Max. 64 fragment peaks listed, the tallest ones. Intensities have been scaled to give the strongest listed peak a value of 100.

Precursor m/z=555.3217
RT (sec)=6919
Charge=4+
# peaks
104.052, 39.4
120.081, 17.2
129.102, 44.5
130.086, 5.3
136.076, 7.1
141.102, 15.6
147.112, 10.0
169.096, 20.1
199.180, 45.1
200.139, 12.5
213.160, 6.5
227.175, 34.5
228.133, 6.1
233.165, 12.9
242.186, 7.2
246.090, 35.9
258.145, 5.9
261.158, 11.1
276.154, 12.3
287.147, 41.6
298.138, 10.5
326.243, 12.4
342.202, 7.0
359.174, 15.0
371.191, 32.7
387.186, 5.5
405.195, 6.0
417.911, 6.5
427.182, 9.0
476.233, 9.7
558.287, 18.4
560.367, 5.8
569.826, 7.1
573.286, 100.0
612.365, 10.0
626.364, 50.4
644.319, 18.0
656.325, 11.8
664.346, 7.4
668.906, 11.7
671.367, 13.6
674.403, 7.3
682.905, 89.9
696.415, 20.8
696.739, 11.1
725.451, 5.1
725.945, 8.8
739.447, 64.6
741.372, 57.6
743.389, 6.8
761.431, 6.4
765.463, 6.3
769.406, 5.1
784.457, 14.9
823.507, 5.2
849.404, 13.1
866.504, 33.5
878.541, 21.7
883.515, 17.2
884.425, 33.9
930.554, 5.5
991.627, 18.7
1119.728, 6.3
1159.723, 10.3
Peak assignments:
| m/z | ion |
|---|---|
| 147.112 | y(1) +K |
| 276.154 | y(2) +E |
| 405.195 | y(3) +E |
| 476.233 | y(4) +A |
| 573.286 | y(5) +P |
| 287.147 | y(5)(2+) |
| 644.319 | y(6) +A |
| 741.372 | y(7) +P |
| 371.191 | y(7)(2+) |
| 761.431 | y(14)(2+) |
| 866.504 | y(16)(2+) +PL |
| 930.554 | y(17)(2+) +K |
| 696.415 | y(19)(3+) +NI |
| 246.090 | b(2) +MN |
| 359.174 | b(3) +I |
| 569.826 | b(10)(2+) |
| 626.364 | b(11)(2+) +L |
| 417.911 | b(11)(3+) |
| 682.905 | b(12)(2+) +I |
| 739.447 | b(13)(2+) +L |
| 129.102 | y(1)-18 |
| 130.086 | y(1)-17 |
| 258.145 | y(2)-18 |
| 387.186 | y(3)-18 |
| 141.102 | int PA-28 |
| 169.096 | int PA |
| 200.139 | int NI-28 |
| 213.160 | int VL |
| 228.133 | int NI |
| 242.186 | int IK |
| 298.138 | int PAE |
| 427.182 | int PAEE |
| 104.052 | immonium M |
Putative peptide: MNIKPLADRVLILPAPAEEK (confidence 99%)
Mods: none
Calculated monoisotopic mass: 2217.2555 Da
Explained intensity: 66%
Bond coverage: 15 of 19
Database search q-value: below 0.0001
Observed mass: 2217.258 Da
Residues whose order the peaks leave open: P5-L6, A7-V10
Another precursor seems to contribute: LLVILPEANK, 2+, precursor 555.35. Ions: b(2) 227.175, b(3) 326.243, y(5) 558.287, y(6) 671.367, y(7) 784.457

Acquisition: Digestion of the proteins employed trypsin. The fragmentation method was HCD, and the measurements were made on Orbitrap Exploris 480.